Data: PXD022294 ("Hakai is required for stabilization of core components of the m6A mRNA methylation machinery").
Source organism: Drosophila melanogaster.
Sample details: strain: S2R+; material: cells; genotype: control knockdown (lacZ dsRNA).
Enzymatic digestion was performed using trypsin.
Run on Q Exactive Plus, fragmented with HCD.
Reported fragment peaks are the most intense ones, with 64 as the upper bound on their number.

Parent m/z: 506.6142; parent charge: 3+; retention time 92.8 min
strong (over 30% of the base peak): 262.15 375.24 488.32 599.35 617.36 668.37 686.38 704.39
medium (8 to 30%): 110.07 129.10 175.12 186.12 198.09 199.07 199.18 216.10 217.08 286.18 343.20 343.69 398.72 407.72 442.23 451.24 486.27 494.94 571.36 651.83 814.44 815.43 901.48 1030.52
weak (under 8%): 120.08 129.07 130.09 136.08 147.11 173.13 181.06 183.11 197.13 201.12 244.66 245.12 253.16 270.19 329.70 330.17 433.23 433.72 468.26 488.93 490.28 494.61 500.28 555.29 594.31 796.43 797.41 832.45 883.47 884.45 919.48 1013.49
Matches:
#1 LRESLSQSELISR, probability 99%
Mods: none; Molecular formula: C63H112N20O23; Calculated monoisotopic mass: 1516.8209 Da; Explained intensity: 80%; Bonds covered: 10 of 12; Taxon: Drosophila melanogaster; Order not fixed by the main ion series: L1-R2, E3-S4
Annotated peaks: int(SL-28) = 173.13, y_1 = 175.12, int(SL-18) = 183.11, int(SQ-18) = 198.09, int(ES-18) = 199.07, int(SL) = 201.12, int(SQ) = 216.10, int(ES) = 217.08, y_4^2 = 244.66, y_2-17 = 245.12, b_2-17 = 253.16, y_2 = 262.15, b_2 = 270.19, int(ESL) = 330.17, b_6^2 = 343.69, y_3 = 375.24, b_7-18^2 = 398.72, b_7^2 = 407.72, b_8-18^2 = 442.23, b_8^2 = 451.24, b_4-18 = 468.26, b_4 = 486.27, y_4 = 488.32, a_5 = 571.36, b_5 = 599.35, y_5 = 617.36, b_6-18 = 668.37, b_6 = 686.38, y_6 = 704.39, b_7-18 = 796.43, b_7-17 = 797.41, b_7 = 814.44, y_7-17 = 815.43, y_7 = 832.45, b_8-18 = 883.47, b_8-17 = 884.45, b_8 = 901.48, y_8 = 919.48, b_9-17 = 1013.49, b_9 = 1030.52